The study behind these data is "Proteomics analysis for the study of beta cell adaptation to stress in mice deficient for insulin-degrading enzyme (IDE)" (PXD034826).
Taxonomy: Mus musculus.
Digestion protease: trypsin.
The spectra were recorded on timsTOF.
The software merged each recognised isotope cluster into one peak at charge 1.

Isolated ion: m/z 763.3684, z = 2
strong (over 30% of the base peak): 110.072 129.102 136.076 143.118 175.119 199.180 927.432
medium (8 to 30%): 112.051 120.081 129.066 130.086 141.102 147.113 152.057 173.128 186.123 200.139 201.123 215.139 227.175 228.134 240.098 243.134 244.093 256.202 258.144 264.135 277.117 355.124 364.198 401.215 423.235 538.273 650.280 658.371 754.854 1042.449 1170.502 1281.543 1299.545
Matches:
1. LIEQDPYEHPER [very strong]
Modified residues: none | Chemical formula: C67H100N18O23 | Theoretical neutral mass: 1524.7209 Da | Error: +0.9 ppm | Intensity explained: 54% | Backbone bonds with an ion: 7 of 11 | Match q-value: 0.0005 | Organism: Mus musculus | Precursor neutral mass: 1524.722 Da | Order taken from the database: P6-E8, P10-E11
Matched peaks: 927.432 is y7, 199.180 is a2, 110.072 is imm H, 136.076 is imm Y, 175.119 is y1, 401.215 is y3, 227.175 is b2, 1299.545 is y10, 538.273 is y4, 244.093 is int. QD, 1281.543 is y10-H2O, 215.139 is int. IE-CO, 1042.449 is y8, 650.280 is y10(2+), 243.134 is int. IE, 754.854 is p-NH3(2+), 1170.502 is y9